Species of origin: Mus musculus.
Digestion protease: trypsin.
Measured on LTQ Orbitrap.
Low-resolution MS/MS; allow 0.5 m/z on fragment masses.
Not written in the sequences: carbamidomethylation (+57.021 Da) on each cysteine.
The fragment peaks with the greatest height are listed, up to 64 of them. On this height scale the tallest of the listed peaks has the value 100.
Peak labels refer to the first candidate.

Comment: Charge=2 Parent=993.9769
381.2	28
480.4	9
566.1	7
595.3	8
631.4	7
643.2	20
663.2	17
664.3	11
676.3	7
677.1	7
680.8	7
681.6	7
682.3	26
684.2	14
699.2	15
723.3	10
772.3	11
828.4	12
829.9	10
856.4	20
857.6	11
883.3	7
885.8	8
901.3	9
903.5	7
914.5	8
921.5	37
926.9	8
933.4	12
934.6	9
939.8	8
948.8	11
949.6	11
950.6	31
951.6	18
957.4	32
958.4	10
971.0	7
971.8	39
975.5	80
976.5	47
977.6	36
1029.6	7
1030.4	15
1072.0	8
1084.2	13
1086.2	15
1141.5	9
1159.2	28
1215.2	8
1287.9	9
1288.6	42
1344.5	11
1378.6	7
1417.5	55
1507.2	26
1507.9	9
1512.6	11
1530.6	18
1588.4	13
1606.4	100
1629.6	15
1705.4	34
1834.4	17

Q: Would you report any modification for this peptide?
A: Yes, the peptide has a heavy SILAC label on K16.

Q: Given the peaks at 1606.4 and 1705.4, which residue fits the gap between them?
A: The match is valine (V): gap 99.0, residue mass 99.1.

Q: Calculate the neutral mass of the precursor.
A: From (m/z − 1.00728) × 2 we get 1985.939 Da.

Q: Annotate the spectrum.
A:
381.2 y3
480.4 y4
643.2 y5
699.2 b6
772.3 y6
828.4 b7
883.3 y7-H2O
901.3 y7
957.4 b8
958.4 b8+i
1030.4 y8
1086.2 b9
1159.2 y9
1215.2 b10
1288.6 y10
1344.5 b11
1417.5 y11
1512.6 y12-H2O
1530.6 y12
1588.4 b13-H2O
1606.4 b13
1629.6 y13
1705.4 b14

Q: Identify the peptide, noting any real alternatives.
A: VEEVLEEEEEEYVVEK[+6.0201]
Posterior probability: 99%

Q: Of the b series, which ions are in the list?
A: b6, b7, b8, b9, b10, b11, b13 and b14.

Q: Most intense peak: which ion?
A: The peak at m/z 1606.4 is assigned to b13, which represents the first 13 residues (VEEVLEEEEEEYV), charge 1+.

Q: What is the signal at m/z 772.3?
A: The m/z 772.3 peak is y6, meaning the last 6 residues (EYVVEK), charge 1+.